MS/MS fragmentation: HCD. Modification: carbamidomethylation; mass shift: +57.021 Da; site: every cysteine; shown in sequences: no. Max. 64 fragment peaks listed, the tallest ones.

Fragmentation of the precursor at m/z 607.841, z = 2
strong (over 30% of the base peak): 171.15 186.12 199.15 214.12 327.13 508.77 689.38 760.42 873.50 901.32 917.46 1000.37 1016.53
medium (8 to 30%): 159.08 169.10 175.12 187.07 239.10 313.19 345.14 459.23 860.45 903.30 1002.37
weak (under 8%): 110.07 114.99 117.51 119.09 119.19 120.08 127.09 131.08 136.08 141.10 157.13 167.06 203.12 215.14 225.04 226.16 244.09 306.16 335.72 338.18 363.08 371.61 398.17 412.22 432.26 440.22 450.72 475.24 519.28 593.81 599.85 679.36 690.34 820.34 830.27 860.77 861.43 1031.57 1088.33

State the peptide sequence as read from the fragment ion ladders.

Charge 2+ and m/z 607.841 put the neutral mass of the precursor at 1213.667 Da.

The y series goes from the C-terminus, and its starting value is water plus a proton (19.018):
y1 175.12: +156.10 = R
y2 338.18: +163.06 = Y
y3 475.24: +137.06 = H
y5 690.34: +215.10 = possibly N + T, or Q + S
y7 860.45: +170.11 = possibly A + V, or G + L/I
y8 917.46: +57.01 = G
y9 1016.53: +99.07 = V
From the end of the y ladder to the whole peptide (MH+): 198.14 = a mass that would fit V + V

These singly charged ions give only part of the sequence: {198.14}VG{170.11}{215.10}HYR.

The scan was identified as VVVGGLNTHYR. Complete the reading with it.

Gap 198.14 -> VV (198.137)
Gap 170.11 -> GL (170.106)
Gap 215.10 -> NT (215.091)
The peptide's calculated mass is 1213.657 Da.

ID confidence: confident
Explained peaks:
110.07: immonium H
136.08: immonium Y
171.15: a2
175.12: y1
199.15: b2
214.12: internal-VGG
313.19: internal-VVGG
338.18: y2
450.72: y8-NH3++
459.23: y8++
475.24: y3
508.77: y9++
690.34: y5
860.45: y7
917.46: y8
1016.53: y9